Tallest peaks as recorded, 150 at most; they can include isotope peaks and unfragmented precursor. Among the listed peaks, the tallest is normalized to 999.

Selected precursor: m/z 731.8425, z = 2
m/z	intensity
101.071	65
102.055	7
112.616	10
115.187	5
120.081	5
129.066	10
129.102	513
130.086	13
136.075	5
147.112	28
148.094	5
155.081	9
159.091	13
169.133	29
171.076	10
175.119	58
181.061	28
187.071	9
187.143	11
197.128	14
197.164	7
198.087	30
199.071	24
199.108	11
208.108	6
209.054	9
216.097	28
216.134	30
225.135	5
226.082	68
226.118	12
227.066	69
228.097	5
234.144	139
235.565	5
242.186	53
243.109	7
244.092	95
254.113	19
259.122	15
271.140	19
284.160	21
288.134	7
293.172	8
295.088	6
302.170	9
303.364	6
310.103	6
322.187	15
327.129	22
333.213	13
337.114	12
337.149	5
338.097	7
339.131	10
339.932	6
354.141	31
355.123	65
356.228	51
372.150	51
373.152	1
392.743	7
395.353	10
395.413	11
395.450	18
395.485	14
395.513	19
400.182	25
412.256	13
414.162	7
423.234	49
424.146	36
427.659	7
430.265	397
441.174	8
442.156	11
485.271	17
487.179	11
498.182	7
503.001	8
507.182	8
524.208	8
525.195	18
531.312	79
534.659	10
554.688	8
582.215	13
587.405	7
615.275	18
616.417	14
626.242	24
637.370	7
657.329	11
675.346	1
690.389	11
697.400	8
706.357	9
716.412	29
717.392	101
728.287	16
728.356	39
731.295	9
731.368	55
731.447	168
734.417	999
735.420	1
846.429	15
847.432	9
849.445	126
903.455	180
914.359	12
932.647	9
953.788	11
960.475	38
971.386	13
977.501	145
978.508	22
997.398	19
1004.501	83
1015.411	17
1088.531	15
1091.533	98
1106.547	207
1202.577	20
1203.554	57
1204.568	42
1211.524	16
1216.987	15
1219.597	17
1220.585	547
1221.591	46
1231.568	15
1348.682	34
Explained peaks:
* 147.112 = y1 +K
* 234.144 = y2 +S
* 333.213 = y3 +V
* 430.265 = y4 +P
* 531.312 = y5 +T
* 717.392 = y6 +W
* 846.429 = y7 +E
* 903.455 = y8 +G
* 1004.501 = y9 +T
* 1091.533 = y10 +S
* 1219.597 = y11 +Q
* 244.092 = b2 +QD
* 372.150 = b3 +Q
* 129.102 = y1-H2O
* 130.086 = y1-NH3
* 216.134 = y2-H2O
* 412.256 = y4-H2O
* 226.082 = b2-H2O
* 227.066 = b2-NH3
* 354.141 = b3-H2O
* 355.123 = b3-NH3
* 441.174 = b4-H2O
* 442.156 = b4-NH3
* 728.287 = b7-H2O
* 914.359 = b8-H2O
* 1015.411 = b9-H2O
* 1211.524 = b11-H2O
* 101.071 = a1
* 216.097 = a2
* 284.160 = internal-PVS
* 373.152 = internal-GEW
* 102.055 = immonium E
* 159.091 = immonium W
* 847.432 = y7 13C
Top candidate: QDQSTGEWTPVSK
Certainty: 99%
Mods: none | Chemical formula: C62H95N17O24 | Calculated monoisotopic mass: 1461.6736 Da | Share of listed intensity explained: 39% | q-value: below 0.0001 | Neutral mass: 1461.670 Da | Order not shown by the fragments: Q1-D2
Probable co-eluting peptide: IKNEQDPTLTFR, charge 2, m/z 731.39; its peaks: y1 175.119, b2 242.186, y2 322.187, b3 356.228, y3 423.234, b4 485.271, b6 728.356, y6 734.417, y7 849.445, y8 977.501, y9 1106.547, y10 1220.585, y11 1348.682

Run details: Source species: Schistosoma mansoni. The sample: material: esophageal fragment of adult worm; time: adult, 45 days after mouse infection. The proteins had been digested by trypsin. Tandem mass spectra were obtained on Q Exactive HF.